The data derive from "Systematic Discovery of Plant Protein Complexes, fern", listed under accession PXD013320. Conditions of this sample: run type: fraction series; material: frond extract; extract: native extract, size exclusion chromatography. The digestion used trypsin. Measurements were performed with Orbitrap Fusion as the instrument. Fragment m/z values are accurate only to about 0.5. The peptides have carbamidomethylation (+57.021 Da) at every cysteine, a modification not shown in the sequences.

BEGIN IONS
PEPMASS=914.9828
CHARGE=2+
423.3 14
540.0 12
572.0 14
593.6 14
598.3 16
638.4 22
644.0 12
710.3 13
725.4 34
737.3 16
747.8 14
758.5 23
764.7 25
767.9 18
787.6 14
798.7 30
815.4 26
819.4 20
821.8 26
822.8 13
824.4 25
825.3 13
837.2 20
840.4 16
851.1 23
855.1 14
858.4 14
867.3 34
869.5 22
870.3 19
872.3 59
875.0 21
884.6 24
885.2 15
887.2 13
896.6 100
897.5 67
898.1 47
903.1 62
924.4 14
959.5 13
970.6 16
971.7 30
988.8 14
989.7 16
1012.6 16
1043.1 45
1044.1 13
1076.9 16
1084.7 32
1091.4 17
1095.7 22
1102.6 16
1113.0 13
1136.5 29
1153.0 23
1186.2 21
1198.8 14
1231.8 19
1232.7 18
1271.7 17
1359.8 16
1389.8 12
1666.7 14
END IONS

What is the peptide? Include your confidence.
ANGVQQFLFVSSAGIYK
Match confidence: secure, 99%

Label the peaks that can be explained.
* 423.3 = y3
* 598.3 = b6
* 638.4 = y6
* 725.4 = y7
* 824.4 = y8
* 825.3 = y8 M+1
* 840.4 = b8-H2O
* 858.4 = b8
* 971.7 = y9
* 1084.7 = y10
* 1231.8 = y11
* 1232.7 = y11 M+1
* 1359.8 = y12
* 1389.8 = b14-NH3

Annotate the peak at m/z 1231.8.
You are looking at y11 at m/z 1231.8, which corresponds to the last 11 residues (FLFVSSAGIYK), charge 1+.

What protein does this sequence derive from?
NAD-dependent epimerase/dehydratase domain-containing protein (KP509_26G018800, A0A8T2RKH5), residues 193 to 209.